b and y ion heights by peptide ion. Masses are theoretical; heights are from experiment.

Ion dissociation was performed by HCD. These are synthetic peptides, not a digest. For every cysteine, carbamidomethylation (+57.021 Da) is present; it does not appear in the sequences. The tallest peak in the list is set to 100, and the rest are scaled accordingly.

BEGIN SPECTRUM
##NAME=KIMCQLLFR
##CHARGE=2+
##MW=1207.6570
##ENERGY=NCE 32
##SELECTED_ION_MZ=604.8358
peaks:
> 175.119/17 [y1]
> 242.186/8 [b2]
> 322.187/6 [y2]
> 373.227/4 [b3]
> 418.726/1 [y6^2]
> 435.271/6 [y3]
> 484.246/3 [y7^2]
> 548.355/8 [y4]
> 676.414/11 [y5]
> 774.400/3 [b6]
> 836.445/29 [y6]
> 887.484/2 [b7]
> 967.485/100 [y7]
> 1080.569/37 [y8]
END SPECTRUM

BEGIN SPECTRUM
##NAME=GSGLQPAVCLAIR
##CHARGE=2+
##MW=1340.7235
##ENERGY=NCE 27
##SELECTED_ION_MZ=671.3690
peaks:
> 175.119/3 [y1]
> 202.082/2 [b3]
> 288.203/5 [y2]
> 315.166/12 [b4]
> 359.240/3 [y3]
> 443.225/12 [b5]
> 450.260/6 [y8^2]
> 472.324/1 [y4]
> 514.289/4 [y9^2]
> 540.278/3 [b6]
> 632.355/7 [y5]
> 710.383/2 [b8]
> 731.423/4 [y6]
> 802.460/2 [y7]
> 899.513/100 [y8]
> 1027.572/14 [y9]
END SPECTRUM

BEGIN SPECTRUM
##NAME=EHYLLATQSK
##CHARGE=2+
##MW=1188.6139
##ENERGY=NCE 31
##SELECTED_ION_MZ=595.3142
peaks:
> 147.113/22 [y1]
> 234.145/28 [y2]
> 267.109/100 [b2]
> 362.203/7 [y3]
> 430.172/51 [b3]
> 463.251/22 [y4]
> 530.793/36 [y9^2]
> 534.288/45 [y5]
> 543.256/15 [b4]
> 647.372/52 [y6]
> 656.340/8 [b5]
> 727.377/9 [b6]
> 760.456/52 [y7]
> 923.520/83 [y8]
END SPECTRUM

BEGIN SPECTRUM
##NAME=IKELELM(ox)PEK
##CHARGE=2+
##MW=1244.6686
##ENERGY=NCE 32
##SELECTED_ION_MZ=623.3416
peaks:
> 147.113/13 [y1]
> 242.186/40 [b2]
> 276.155/4 [y2]
> 371.229/35 [b3]
> 373.208/86 [y3]
> 437.241/1 [b7^2]
> 438.231/1 [y7^2]
> 484.313/4 [b4]
> 520.244/19 [y4]
> 550.289/1 [b9^2]
> 566.800/88 [y9^2]
> 613.356/7 [b5]
> 633.328/22 [y5]
> 726.440/5 [b6]
> 762.370/26 [y6]
> 873.475/7 [b7]
> 875.454/45 [y7]
> 1004.497/100 [y8]
> 1099.570/2 [b9]
> 1132.592/7 [y9]
END SPECTRUM

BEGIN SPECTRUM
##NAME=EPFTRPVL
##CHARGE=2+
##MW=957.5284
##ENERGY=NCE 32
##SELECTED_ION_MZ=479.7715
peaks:
> 132.102/29 [y1]
> 227.103/1 [b2]
> 231.170/3 [y2]
> 328.223/13 [y3]
> 366.724/2 [y6^2]
> 415.250/11 [y7^2]
> 484.324/36 [y4]
> 585.372/74 [y5]
> 631.320/1 [b5]
> 732.440/100 [y6]
> 827.441/1 [b7]
> 829.493/3 [y7]
END SPECTRUM

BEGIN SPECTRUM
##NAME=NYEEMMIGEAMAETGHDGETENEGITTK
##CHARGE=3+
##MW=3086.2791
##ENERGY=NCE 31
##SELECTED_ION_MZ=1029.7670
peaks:
> 147.113/25 [y1]
> 248.160/32 [y2]
> 278.114/99 [b2]
> 349.208/85 [y3]
> 407.156/75 [b3]
> 462.292/13 [y4]
> 519.314/42 [y5]
> 536.199/55 [b4]
> 648.356/14 [y6]
> 667.239/31 [b5]
> 715.823/11 [y13^2]
> 744.334/7 [y14^2]
> 762.399/17 [y7]
> 794.858/19 [y15^2]
> 798.280/15 [b6]
> 859.379/10 [y16^2]
> 891.442/8 [y8]
> 894.898/21 [y17^2]
> 911.364/4 [b7]
> 960.418/22 [y18^2]
> 992.490/19 [y9]
> 995.937/31 [y19^2]
> 1060.458/13 [y20^2]
> 1088.969/100 [y21^2]
> 1121.532/7 [y10]
> 1145.511/44 [y22^2]
> 1178.554/42 [y11]
> 1211.031/33 [y23^2]
> 1276.551/18 [y24^2]
> 1293.580/31 [y12]
> 1341.072/11 [y25^2]
> 1405.594/13 [y26^2]
> 1430.639/15 [y13]
> 1487.661/19 [y14]
> 1588.708/31 [y15]
> 1717.751/15 [y16]
> 1788.788/12 [y17]
> 1919.829/7 [y18]
END SPECTRUM